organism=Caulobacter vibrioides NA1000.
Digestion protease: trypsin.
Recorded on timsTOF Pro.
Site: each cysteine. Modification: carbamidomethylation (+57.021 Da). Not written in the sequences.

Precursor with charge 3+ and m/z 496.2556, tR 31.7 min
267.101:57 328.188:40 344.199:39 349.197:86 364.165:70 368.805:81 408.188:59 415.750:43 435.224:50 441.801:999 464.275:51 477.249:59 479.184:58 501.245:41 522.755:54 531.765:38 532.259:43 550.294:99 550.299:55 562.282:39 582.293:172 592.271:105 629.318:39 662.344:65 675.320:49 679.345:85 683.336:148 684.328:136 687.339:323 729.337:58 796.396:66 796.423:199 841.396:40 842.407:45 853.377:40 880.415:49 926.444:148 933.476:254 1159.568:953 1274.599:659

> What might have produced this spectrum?
LVDPEHLTFSSGGK
Confidence: 0.99
Alternatives: none close

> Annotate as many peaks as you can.
435.224 y5, 582.293 y6, 683.336 y7, 796.423 y8, 933.476 y9, 531.765 y10^2, 1159.568 y11, 1274.599 y12, 687.339 y13^2, 328.188 b3, 522.755 y10-H2O^2, 364.165 int(PEH), 477.249 int(PEHL)